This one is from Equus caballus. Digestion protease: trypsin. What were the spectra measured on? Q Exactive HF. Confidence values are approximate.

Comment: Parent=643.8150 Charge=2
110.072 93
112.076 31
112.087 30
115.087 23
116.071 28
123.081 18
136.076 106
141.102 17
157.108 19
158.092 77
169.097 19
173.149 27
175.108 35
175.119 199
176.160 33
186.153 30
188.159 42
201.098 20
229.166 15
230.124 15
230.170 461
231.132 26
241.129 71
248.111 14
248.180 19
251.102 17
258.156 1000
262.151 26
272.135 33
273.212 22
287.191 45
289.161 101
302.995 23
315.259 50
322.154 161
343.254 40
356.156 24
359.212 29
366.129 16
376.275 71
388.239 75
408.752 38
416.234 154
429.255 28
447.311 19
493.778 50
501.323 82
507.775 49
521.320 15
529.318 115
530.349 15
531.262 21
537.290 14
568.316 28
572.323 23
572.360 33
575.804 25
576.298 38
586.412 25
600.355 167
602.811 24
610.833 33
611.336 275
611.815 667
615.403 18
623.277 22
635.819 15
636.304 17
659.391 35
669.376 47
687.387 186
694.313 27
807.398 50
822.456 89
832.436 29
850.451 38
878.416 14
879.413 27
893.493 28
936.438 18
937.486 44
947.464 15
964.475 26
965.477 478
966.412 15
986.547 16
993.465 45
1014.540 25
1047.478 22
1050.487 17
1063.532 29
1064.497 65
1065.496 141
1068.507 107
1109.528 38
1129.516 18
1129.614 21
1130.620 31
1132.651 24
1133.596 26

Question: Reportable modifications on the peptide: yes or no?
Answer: Yes, specifically a TMT 6/10/11-plex tag on the N-terminus and oxidation on M8.

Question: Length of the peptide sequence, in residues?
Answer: 9 residues in total.

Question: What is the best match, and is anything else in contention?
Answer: (+229.16)-GELASYDM(+15.99)R, high, 99%

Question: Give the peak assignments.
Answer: 258.156 -> y2-CH4SO, 611.815 -> precursor-CH4SO^2, 965.477 -> b7, 230.170 -> tag ion, 175.119 -> y1, 687.387 -> b5, 600.355 -> b4, 322.154 -> y2, 416.234 -> b2, 529.318 -> b3, 136.076 -> imm. Y, 822.456 -> a6, 501.323 -> a3, 158.092 -> y1-NH3, 388.239 -> a2, 807.398 -> y7-CH4SO, 669.376 -> b5-H2O, 287.191 -> b1, 937.486 -> a7, 850.451 -> b6, 659.391 -> a5, 572.360 -> a4, 112.087 -> imm. R-NH3, 832.436 -> b6-H2O, 694.313 -> y6-CH4SO, 623.277 -> y5-CH4SO, 157.108 -> y1-H2O, 936.438 -> y8-CH4SO, 366.129 -> SYD internal, 947.464 -> b7-H2O

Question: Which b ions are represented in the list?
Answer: b1, b2, b3, b4, b5, b6 and b7.